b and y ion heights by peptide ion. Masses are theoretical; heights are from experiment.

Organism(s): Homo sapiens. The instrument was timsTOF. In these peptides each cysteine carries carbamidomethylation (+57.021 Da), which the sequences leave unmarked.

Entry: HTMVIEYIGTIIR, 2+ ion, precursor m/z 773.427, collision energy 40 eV
239.114  1000 "b2"
370.154  1000 "b3"
469.223  985 "b4"
502.335  851 "y4"
559.356  925 "y5"
582.307  791 "b5"
672.440  1000 "y6"
711.349  149 "b6"
835.504  955 "y7"
874.413  582 "b7"
964.546  866 "y8"
987.497  149 "b8"
1077.630  522 "y9"
1176.699  791 "y10"
1307.739  284 "y11"

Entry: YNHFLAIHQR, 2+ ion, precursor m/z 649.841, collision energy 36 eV
415.172  622 "b3"
440.236  281 "y3"
553.320  1000 "y4"
624.358  718 "y5"
737.442  456 "y6"
859.446  485 "b7"
884.510  214 "y7"
1021.569  291 "y8"
1135.612  301 "y9"

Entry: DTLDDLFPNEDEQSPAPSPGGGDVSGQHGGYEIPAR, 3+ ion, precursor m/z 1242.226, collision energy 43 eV
560.220  961 "b5"
673.304  543 "b6"
820.372  184 "b7"
877.416  1000 "y18(2+)"
920.932  641 "y19(2+)"
969.459  689 "y20(2+)"
1053.504  680 "y22(2+)"
1453.153  408 "y29(2+)"

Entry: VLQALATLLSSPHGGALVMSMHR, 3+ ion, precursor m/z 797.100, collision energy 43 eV
412.255  460 "b4"
525.340  368 "b5"
530.250  368 "y4"
596.377  151 "b6"
598.295  579 "y11(2+)"
646.821  1000 "y12(2+)"
661.291  474 "y5"
690.337  197 "y13(2+)"
697.424  520 "b7"
733.853  638 "y14(2+)"
760.359  928 "y6"
790.395  585 "y15(2+)"
846.937  86 "y16(2+)"
873.443  171 "y7"
897.461  493 "y17(2+)"
932.980  401 "y18(2+)"
944.480  434 "y8"
989.522  559 "y19(2+)"
1025.040  454 "y20(2+)"
1058.523  368 "y10"
1089.070  493 "y21(2+)"

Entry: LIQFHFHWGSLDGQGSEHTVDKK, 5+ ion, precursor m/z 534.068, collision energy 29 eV
275.208  513 "y2"
500.757  1000 "y9(2+)"
583.798  453 "b9(2+)"
590.351  147 "y5"
593.297  547 "y11(2+)"
627.314  347 "b10(2+)"
727.410  653 "y6"
741.370  854 "b12(2+)"
856.452  527 "y7"
923.489  373 "b7"
1014.482  540 "y18(2+)"